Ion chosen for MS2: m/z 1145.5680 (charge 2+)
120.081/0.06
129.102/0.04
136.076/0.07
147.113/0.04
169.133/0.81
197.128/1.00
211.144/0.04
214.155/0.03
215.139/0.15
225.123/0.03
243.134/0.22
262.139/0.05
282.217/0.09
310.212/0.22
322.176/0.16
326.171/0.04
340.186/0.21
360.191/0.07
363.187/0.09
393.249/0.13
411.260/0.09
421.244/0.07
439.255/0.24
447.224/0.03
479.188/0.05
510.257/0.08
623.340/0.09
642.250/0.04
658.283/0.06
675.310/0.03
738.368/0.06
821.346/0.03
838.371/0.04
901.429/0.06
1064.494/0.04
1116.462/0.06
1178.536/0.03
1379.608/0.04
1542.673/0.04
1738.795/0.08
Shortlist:
#1 ELPVIPVYSNNYYDLFTDK [firm]
Elemental formula: C108H156N22O33
Share of listed intensity explained: 51%
Bonds covered: 15 of 18
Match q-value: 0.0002
Residues the ladder does not order: E1-L2, P6-V7, S9-N10
Peak annotations: 120.081: imm F | 129.102: y(1)-18 | 136.076: imm Y | 147.113: y(1) | 215.139: a(2) | 225.123: b(2)-18 | 243.134: b(2) | 262.139: y(2) | 310.212: internal LPV | 322.176: b(3)-18 | 340.186: b(3) | 360.191: internal PVY | 363.187: y(3) | 411.260: a(4) | 421.244: b(4)-18 | 439.255: b(4) | 447.224: internal PVYS | 479.188: internal YSNN | 510.257: y(4) | 623.340: y(5) | 675.310: internal PVYSNN | 738.368: y(6) | 901.429: y(7) | 1064.494: y(8) | 1178.536: y(9) | 1379.608: y(11) | 1542.673: y(12) | 1738.795: y(14)

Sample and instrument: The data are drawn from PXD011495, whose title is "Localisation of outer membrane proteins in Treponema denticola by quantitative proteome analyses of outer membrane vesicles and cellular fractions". The biological material was derived from Treponema denticola ATCC 35405. Experimental condition: strain: ATCC 35405. Cleavage enzyme: trypsin. Instrument used: Q Exactive.